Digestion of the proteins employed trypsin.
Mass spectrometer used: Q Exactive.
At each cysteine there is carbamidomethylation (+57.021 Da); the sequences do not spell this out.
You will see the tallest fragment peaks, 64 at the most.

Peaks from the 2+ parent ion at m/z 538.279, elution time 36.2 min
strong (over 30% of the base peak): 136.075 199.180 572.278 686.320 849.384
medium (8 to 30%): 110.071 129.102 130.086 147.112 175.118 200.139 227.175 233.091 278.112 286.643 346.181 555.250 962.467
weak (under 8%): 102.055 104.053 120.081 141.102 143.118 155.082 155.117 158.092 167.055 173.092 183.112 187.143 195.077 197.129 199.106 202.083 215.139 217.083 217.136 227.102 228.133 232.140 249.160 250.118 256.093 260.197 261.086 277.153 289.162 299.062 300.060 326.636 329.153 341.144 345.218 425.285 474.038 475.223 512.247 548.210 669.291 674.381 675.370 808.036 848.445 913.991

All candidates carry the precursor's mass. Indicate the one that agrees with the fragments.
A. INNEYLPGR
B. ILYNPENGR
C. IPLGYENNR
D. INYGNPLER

Choose B, ILYNPENGR.

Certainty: 99%
Labelled peaks: 102.055 [imm E]; 136.075 [imm Y]; 158.092 [y1-NH3+]; 175.118 [y1+]; 199.106 [internal PE-CO]; 199.180 [a2+]; 227.102 [internal PE]; 227.175 [b2+]; 232.140 [y2+]; 249.160 [internal LY-CO]; 250.118 [internal YN-CO]; 277.153 [internal LY]; 278.112 [internal YN]; 286.643 [y5++]; 329.153 [y3-NH3+]; 341.144 [internal NPE]; 346.181 [y3+]; 475.223 [y4+]; 555.250 [y5-NH3+]; 572.278 [y5+]; 669.291 [y6-NH3+]; 686.320 [y6+]; 849.384 [y7+]; 962.467 [y8+]